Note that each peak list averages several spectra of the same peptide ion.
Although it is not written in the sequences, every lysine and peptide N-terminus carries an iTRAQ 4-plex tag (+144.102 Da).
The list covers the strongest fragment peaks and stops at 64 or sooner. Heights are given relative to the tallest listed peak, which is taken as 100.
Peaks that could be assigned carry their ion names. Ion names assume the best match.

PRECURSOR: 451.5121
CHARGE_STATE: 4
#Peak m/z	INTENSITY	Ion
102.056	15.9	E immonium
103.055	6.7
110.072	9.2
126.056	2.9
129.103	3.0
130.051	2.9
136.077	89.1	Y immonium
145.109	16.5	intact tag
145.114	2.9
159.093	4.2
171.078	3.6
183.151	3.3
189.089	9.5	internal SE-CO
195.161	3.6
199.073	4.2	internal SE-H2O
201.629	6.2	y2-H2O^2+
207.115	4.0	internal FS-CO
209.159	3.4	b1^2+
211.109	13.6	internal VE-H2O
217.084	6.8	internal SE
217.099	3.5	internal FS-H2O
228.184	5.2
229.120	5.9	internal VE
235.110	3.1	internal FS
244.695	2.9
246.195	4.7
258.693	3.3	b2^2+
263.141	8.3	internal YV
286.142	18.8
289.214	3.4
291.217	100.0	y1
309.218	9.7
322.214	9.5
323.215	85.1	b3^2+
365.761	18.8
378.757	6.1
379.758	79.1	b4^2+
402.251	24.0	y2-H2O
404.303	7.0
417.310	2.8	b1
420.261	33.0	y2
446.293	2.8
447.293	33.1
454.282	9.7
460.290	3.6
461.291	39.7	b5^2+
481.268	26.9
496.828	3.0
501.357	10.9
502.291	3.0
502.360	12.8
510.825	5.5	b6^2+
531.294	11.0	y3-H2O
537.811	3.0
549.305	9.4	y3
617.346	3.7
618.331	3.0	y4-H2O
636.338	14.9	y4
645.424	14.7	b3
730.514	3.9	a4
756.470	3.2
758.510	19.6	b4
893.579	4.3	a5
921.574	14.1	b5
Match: KVELYVFSEEK
Match confidence: high
Modified residues: only the fixed ones; Calculated monoisotopic mass: 1802.0191 Da; Bond coverage: 10 of 10; Source protein: Aminopeptidase N (M1AAP, O96935); Position in protein: 407-417

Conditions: Material from Plasmodium falciparum was analysed. The method of fragmentation was HCD.